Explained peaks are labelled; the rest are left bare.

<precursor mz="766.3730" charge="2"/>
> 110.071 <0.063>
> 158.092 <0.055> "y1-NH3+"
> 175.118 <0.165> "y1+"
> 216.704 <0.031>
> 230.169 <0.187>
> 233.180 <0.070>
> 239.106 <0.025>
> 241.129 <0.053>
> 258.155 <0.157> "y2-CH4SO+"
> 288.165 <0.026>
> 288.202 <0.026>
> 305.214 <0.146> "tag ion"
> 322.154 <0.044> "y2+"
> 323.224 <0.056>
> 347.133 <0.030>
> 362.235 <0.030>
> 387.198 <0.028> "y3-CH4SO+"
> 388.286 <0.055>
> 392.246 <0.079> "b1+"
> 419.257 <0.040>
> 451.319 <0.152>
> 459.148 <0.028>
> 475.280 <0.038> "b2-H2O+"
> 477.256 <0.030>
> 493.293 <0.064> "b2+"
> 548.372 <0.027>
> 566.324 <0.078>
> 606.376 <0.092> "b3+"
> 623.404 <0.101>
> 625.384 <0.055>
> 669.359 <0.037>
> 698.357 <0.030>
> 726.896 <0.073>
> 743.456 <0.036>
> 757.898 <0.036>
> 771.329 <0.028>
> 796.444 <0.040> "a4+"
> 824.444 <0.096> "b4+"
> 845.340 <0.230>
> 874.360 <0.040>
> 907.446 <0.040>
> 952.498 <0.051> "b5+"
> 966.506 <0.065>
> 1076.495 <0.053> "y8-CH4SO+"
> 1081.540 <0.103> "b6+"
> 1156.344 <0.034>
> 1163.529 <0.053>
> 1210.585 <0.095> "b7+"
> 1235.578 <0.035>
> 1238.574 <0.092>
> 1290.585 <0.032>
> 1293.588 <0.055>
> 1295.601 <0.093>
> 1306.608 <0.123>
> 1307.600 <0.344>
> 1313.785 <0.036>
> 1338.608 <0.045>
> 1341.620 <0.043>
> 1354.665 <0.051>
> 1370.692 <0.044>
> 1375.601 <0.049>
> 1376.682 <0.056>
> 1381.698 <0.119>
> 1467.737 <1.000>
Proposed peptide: (tmtpro)-STLW(diox)QEEM(ox)R (fairly high)
Formula: C58[13C]7H103N15[15N]2O23S | Intensity explained: 24% | Bonds covered: 8 of 8 | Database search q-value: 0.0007 | Residues the ladder does not order: none

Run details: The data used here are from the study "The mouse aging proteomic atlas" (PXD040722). Biological source: Mus musculus. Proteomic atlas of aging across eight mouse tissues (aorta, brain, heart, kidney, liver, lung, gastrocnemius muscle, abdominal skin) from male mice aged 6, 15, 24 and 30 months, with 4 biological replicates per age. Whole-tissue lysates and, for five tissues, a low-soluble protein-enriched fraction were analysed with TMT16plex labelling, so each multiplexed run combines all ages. Sample conditions: strain: C57BL/6J; genotype: wild type; mixed in run: ages 6, 15, 24 and 30 months. Proteolysis: trypsin. Instrument | Orbitrap Fusion Lumos.